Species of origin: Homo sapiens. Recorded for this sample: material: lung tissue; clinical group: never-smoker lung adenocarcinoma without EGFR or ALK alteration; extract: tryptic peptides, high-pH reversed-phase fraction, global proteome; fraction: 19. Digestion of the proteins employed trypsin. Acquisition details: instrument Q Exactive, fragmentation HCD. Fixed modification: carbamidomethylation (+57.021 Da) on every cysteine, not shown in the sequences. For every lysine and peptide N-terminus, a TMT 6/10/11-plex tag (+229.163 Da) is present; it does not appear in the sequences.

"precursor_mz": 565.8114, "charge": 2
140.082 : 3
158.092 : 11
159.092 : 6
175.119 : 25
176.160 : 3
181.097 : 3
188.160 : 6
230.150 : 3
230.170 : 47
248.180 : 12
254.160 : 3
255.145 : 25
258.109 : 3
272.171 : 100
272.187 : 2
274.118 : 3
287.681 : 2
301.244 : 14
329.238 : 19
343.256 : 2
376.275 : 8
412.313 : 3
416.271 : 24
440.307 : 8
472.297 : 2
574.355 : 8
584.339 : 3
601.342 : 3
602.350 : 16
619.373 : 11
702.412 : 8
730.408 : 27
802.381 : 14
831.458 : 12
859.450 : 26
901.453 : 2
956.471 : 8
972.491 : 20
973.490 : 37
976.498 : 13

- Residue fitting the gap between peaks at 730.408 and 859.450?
  The spacing of 129.042 matches glutamate (E), whose residue mass is 129.043.

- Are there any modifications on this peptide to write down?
  No, nothing to report.

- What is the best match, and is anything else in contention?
  1. VSWQEPR (0.99)

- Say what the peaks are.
  158.092  y1-NH3
159.092  immonium W
175.119  y1
230.170  intact tag
254.160  y2-H2O
255.145  y2-NH3
258.109  internal QE
272.171  y2
274.118  internal SW
301.244  a1
329.238  b1
416.271  b2
574.355  a3
584.339  b3-H2O
602.350  b3
702.412  a4
730.408  b4
802.381  y6
831.458  a5
859.450  b5

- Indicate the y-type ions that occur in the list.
  y1, y2 and y6.

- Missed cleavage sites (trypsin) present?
  Missed cleavages: none.